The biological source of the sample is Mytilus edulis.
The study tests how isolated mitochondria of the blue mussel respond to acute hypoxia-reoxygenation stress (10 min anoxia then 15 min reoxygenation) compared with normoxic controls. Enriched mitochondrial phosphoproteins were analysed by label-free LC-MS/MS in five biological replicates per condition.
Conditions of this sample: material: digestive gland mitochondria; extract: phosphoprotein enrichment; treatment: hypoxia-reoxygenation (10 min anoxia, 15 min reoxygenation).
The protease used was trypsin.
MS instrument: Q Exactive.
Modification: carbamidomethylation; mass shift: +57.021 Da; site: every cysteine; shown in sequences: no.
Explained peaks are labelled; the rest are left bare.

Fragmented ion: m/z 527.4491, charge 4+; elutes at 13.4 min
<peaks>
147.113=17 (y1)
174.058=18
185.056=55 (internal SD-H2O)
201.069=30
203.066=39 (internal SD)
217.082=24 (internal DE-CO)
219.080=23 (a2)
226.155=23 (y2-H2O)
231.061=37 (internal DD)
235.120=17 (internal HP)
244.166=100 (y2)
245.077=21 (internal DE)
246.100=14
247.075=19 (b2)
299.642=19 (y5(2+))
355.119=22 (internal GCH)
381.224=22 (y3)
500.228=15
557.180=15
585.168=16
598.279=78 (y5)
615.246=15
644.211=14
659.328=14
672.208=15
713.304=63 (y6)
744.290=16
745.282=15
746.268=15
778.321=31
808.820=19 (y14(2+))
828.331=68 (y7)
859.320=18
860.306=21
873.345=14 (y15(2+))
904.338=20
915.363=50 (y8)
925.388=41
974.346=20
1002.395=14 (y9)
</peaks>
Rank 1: MDDEDDRNNSSDDGCHPK
Reliability: very strong
Modifications: only the fixed ones; Formula: C78H119N27O38S2; Monoisotopic mass: 2105.7651 Da; Share of listed intensity explained: 67%; Protein's organism: Mytilus edulis; Residues the ladder does not order: M1-D2, D5-N9, G14-C15